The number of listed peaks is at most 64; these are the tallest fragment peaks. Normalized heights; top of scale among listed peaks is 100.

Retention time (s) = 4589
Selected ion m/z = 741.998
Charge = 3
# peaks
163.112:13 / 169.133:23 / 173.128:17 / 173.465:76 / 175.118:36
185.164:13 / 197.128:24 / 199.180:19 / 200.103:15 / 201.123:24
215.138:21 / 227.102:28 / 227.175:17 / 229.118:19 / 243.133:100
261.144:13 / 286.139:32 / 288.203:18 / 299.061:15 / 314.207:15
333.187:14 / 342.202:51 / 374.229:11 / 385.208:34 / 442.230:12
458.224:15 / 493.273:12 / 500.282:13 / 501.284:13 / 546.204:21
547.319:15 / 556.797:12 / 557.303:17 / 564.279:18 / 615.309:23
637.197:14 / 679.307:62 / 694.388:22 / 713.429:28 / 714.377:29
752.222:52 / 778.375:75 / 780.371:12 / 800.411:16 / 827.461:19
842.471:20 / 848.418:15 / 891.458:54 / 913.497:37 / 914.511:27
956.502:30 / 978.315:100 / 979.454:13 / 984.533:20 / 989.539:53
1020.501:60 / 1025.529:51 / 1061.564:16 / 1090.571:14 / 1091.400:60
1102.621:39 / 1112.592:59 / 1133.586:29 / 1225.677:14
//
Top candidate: C[Carbamidomethyl]DM[Oxidation]VDDPELLELVDM[Oxidation]EIR - 0.99
Formula: C91H150N22O36S3
Monoisotopic mass: 2222.9745 Da
Bond coverage: 11 of 17
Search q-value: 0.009
Precursor neutral mass: 2222.972 Da
Order taken from the database: C1-D5, P7-E8, M15-E16
Peaks accounted for:
- 175.118: y_1
- 288.203: y_2
- 564.279: y_4
- 679.307: y_5
- 778.375: y_6
- 891.458: y_7
- 1020.501: y_8
- 1133.586: y_9
- 637.197: b_5
- 752.222: b_6
- 978.315: b_8
- 1091.400: b_9
- 500.282: y_4-CH4SO
- 615.309: y_5-CH4SO
- 714.377: y_6-CH4SO
- 827.461: y_7-CH4SO
- 956.502: y_8-CH4SO
- 342.202: int(ELV)

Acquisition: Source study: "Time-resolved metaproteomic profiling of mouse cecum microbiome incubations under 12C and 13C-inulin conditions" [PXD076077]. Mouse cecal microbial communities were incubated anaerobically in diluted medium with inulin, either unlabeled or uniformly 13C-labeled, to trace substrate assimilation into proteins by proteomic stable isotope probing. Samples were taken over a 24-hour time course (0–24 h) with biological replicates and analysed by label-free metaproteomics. Cecal microbial cells incubated anaerobically at 37 °C in 10-fold diluted Gifu medium with 4 g/l inulin or U-13C-inulin; proteins trypsin-digested; label-free DDA LC-MS/MS on Orbitrap Fusion. Cleaved with trypsin. Measured on Orbitrap Fusion (HCD).